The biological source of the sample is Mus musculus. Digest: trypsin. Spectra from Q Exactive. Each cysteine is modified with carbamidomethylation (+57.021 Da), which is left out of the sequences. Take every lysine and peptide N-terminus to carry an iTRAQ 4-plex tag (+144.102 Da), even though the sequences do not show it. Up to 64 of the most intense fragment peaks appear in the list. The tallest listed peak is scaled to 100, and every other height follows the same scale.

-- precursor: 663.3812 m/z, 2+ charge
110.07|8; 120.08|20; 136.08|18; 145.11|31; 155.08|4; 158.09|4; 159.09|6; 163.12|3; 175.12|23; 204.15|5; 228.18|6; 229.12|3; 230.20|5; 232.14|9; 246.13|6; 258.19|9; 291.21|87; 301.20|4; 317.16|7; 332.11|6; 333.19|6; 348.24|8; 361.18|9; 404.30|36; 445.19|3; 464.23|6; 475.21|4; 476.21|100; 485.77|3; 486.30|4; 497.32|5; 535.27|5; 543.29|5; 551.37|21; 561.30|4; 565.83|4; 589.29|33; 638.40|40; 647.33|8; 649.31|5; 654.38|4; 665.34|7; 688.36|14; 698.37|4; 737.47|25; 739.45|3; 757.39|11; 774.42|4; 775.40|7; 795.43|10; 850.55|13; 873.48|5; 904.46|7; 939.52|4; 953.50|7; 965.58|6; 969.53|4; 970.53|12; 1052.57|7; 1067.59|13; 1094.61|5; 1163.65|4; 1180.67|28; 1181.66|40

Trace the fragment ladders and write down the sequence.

With a charge of 2+, the precursor at m/z 663.3812 amounts to 1324.748 Da as a neutral molecule.

y series, C-terminal residue first, counted from water plus a proton (19.018):
y1 291.21: +272.19 = K(+144.10)
y2 404.30: +113.09 = L/I
y3 551.37: +147.07 = F
y4 638.40: +87.03 = S
y5 737.47: +99.07 = V
y6 850.55: +113.08 = L/I
y7 965.58: +115.03 = D
y8 1094.61: +129.03 = E
From: last y ion; to: whole peptide (MH+); difference: 231.15 = S with the terminal +144.10

Reading the b ions from the N-terminus, with a proton (1.007) as the start:
b1 232.14: +231.13 = S with the terminal +144.10
b2 361.18: +129.04 = E
b3 476.21: +115.03 = D
b4 589.29: +113.08 = L/I
b5 688.36: +99.07 = V
b6 775.40: +87.04 = S
Remainder from the last b ion to MH+ minus water: 532.34 = a stretch of undetermined residues

Spectrum assigned to SEDIVSFIK (calc. 1324.748 Da). The masses do not tell L from I, so that choice is not read from the ladders.

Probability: 99%
Interpreted peaks: imm. F at 120.08, tag ion at 145.11, a1 at 204.15, int DI at 229.12, b1 at 232.14, y1 at 291.21, a2 at 333.19, b2 at 361.18, y2 at 404.30, b3 at 476.21, y3 at 551.37, a4 at 561.30, b4 at 589.29, y4 at 638.40, parent-18(2+) at 654.38, b5 at 688.36, y5 at 737.47, b6-18 at 757.39, b6 at 775.40, y6 at 850.55, b7-18 at 904.46, y7 at 965.58, y8 at 1094.61